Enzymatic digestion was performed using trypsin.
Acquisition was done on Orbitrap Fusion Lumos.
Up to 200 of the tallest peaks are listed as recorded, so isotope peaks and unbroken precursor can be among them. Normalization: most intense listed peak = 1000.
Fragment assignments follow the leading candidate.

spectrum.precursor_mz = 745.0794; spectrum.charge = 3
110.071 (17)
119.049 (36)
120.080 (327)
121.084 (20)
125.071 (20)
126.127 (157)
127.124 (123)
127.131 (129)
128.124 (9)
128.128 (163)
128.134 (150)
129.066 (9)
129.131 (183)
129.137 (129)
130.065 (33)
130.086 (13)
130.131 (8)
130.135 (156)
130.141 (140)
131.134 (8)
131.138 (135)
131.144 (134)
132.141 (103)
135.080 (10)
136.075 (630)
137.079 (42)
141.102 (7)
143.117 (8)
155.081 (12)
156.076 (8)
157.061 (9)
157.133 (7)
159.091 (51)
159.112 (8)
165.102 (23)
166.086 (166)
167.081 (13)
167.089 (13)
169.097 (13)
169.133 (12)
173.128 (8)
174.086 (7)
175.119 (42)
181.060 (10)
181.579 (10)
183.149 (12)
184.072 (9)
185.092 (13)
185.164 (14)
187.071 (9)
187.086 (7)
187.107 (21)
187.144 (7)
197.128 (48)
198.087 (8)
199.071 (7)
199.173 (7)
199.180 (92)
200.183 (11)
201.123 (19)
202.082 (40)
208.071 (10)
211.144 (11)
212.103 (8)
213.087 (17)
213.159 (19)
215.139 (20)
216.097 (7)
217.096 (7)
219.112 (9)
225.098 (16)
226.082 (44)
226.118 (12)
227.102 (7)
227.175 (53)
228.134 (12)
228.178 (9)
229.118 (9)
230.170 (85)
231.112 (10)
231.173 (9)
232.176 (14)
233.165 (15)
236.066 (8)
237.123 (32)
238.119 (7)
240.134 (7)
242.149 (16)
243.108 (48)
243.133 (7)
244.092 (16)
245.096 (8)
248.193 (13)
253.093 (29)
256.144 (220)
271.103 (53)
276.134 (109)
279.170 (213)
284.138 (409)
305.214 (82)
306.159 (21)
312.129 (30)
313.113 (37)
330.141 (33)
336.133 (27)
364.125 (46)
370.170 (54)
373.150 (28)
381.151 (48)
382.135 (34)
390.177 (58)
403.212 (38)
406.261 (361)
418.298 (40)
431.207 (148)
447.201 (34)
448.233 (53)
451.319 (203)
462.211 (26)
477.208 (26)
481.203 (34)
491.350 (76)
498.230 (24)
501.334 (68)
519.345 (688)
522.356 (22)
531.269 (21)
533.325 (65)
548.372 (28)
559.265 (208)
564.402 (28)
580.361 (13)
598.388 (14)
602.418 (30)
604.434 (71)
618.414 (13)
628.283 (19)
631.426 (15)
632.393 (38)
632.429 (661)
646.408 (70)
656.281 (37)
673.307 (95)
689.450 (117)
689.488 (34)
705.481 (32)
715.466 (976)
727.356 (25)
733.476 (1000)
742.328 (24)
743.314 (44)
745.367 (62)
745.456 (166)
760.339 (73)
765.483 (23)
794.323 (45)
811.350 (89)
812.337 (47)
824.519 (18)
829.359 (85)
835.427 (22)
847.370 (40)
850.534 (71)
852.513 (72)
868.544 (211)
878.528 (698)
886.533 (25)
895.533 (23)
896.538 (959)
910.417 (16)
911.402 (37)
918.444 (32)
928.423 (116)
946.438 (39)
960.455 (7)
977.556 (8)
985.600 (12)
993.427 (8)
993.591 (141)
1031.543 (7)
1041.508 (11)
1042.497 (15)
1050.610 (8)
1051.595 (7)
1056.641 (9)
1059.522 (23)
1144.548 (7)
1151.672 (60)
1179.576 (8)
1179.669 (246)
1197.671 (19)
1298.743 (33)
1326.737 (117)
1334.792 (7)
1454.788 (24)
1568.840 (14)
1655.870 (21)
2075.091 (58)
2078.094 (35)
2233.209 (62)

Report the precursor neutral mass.
It is 2232.216 Da, since (m/z − 1.00728) × 3 gives that value.

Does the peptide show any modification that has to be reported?
Yes, this peptide has a TMTpro tag on the N-terminus.

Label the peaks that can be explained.
166.086 is y1 +F; 279.170 is y2 +L; 406.261 is b1 +[TMTpro]-T; 519.345 is b2 +I; 632.429 is b3 +I; 733.476 is b4 +T; 896.538 is b5 +Y; 993.591 is b6 +P; 1179.669 is b7 +W; 1326.737 is b8 +F; 1454.788 is b9 +Q; 1568.840 is b10 +N; 1655.870 is b11 +S; 501.334 is b2-H2O; 715.466 is b4-H2O; 878.528 is b5-H2O; 491.350 is a2; 604.434 is a3; 705.481 is a4; 868.544 is a5; 1151.672 is a7; 1298.743 is a8; 2233.209 is parent; 159.112 is SV-CO internal; 169.097 is SV-H2O internal; 174.086 is NS-CO internal; 184.072 is NS-H2O internal; 185.164 is VI-CO internal; 187.107 is SV internal; 187.144 is IT-CO internal; 197.128 is IT-H2O internal; 199.180 is II-CO internal; 202.082 is NS internal; 213.159 is VI internal; 215.139 is IT internal; 227.175 is II internal; 243.108 is QN internal; 256.144 is PW-CO internal; 276.134 is FQ internal; 284.138 is PW internal; 312.129 is QNS-H2O internal; 330.141 is QNS internal; 390.177 is FQN internal; 431.207 is PWF internal; 447.201 is YPW internal; 462.211 is WFQ internal; 477.208 is FQNS internal; 559.265 is PWFQ internal; 673.307 is PWFQN internal; 760.339 is PWFQNS internal; 120.080 is imm(F); 136.075 is imm(Y); 159.091 is imm(W); 305.214 is whole tag; 126.127 is reporter ion; 127.124 is reporter ion; 127.131 is reporter ion; 128.124 is reporter ion; 128.128 is reporter ion; 128.134 is reporter ion; 129.131 is reporter ion; 129.137 is reporter ion; 130.131 is reporter ion; 130.135 is reporter ion; 130.141 is reporter ion; 131.134 is reporter ion; 131.138 is reporter ion; 131.144 is reporter ion; 132.141 is reporter ion; 121.084 is imm(F) 13C; 137.079 is imm(Y) 13C; 167.089 is y1 13C; 200.183 is II-CO internal 13C; 228.178 is II internal 13C

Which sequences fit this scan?
[TMTpro]-TIITYPWFQNSSVILF - 0.99